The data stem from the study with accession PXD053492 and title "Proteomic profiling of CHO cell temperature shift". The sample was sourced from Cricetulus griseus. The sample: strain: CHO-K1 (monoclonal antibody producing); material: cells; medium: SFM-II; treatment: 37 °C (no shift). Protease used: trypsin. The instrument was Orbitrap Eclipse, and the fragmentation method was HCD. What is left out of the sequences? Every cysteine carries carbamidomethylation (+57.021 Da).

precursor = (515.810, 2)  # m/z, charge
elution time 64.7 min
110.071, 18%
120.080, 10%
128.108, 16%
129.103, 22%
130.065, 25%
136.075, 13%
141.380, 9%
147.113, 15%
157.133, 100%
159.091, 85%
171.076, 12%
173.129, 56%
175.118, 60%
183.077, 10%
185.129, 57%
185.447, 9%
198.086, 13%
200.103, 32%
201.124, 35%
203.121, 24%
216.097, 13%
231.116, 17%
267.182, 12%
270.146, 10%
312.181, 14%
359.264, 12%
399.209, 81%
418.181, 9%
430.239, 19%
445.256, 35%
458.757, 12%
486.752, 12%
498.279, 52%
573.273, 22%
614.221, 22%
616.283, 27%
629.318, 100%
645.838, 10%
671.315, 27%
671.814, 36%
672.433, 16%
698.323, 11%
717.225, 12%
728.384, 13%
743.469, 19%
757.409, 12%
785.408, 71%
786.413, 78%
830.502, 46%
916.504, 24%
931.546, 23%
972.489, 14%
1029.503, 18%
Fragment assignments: 147.11 y1, 359.26 y3, 672.43 y6, 743.47 y7, 830.50 y8, 931.55 y9, 201.12 b2, 129.10 y1-H2O, 270.15 b3-H2O, 173.13 a2
Candidates, best first:
1) VTSAALELVK 0.99
Mods: none; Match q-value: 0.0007; Protein match: Phospholipid transfer protein (Pltp, G3H8V4); Residues: 26-35; Protein's organism: Cricetulus griseus; Order taken from the database: A5-E7, L8-V9